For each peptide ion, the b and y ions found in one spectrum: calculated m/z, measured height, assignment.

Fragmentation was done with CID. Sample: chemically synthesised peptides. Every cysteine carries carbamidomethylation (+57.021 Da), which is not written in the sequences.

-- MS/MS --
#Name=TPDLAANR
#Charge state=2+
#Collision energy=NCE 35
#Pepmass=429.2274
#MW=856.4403
mz | abundance | Annotation
175.119 | 90 | y1
199.108 | 160 | b2
272.664 | 60 | y5²⁺
289.162 | 60 | y2
314.135 | 180 | b3
330.177 | 30 | y6²⁺
360.199 | 330 | y3
378.704 | 1000 | y7²⁺
431.236 | 20 | y4
498.256 | 90 | b5
544.320 | 240 | y5
569.293 | 20 | b6
659.347 | 450 | y6
683.336 | 10 | b7
756.400 | 40 | y7

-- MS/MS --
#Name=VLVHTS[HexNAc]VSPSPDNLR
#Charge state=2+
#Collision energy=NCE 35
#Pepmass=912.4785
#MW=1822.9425
mz | abundance | Annotation
312.228 | 10 | b3
399.709 | 20 | y7²⁺
402.246 | 260 | y3
443.225 | 10 | y8²⁺
449.287 | 220 | b4
513.777 | 20 | b8²⁺
550.335 | 210 | b5
562.303 | 80 | b9²⁺
614.326 | 210 | y5
637.815 | 160 | y10²⁺
654.346 | 90 | b11²⁺
701.358 | 90 | y6
711.859 | 170 | b12²⁺
756.868 | 380 | y12²⁺
798.410 | 880 | y7
806.402 | 250 | y13²⁺
825.423 | 140 | b14²⁺
840.446 | 50 | b6
862.944 | 60 | y14²⁺
885.442 | 1000 | y8
939.515 | 50 | b7
984.511 | 290 | y9
1026.547 | 140 | b8
1123.599 | 10 | b9
1210.631 | 90 | b10
1274.622 | 100 | y10
1375.670 | 180 | y11
1422.711 | 120 | b12
1512.729 | 40 | y12
1611.797 | 10 | y13
1649.838 | 40 | b14

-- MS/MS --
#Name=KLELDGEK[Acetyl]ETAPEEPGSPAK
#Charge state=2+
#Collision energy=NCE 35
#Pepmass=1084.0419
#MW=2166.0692
mz | abundance | Annotation
315.203 | 40 | y3
371.229 | 10 | b3
459.256 | 10 | y5
484.313 | 20 | b4
556.309 | 420 | y6
599.340 | 190 | b5
656.361 | 10 | b6
685.352 | 80 | y7
785.404 | 100 | b7
814.394 | 10 | y8
842.389 | 10 | y16²⁺
883.428 | 20 | b16²⁺
898.931 | 20 | y17²⁺
911.447 | 1000 | y9
926.944 | 20 | b17²⁺
955.509 | 120 | b8
982.484 | 230 | y10
1010.989 | 20 | b19²⁺
1019.994 | 60 | y19²⁺
1185.600 | 120 | b10
1212.574 | 160 | y12
1256.637 | 610 | b11
1353.690 | 10 | b12
1382.680 | 210 | y13
1482.732 | 140 | b13
1511.722 | 30 | y14
1568.744 | 420 | y15
1611.775 | 420 | b14
1683.771 | 60 | y16
1765.849 | 20 | b16
1796.855 | 50 | y17
1852.881 | 100 | b17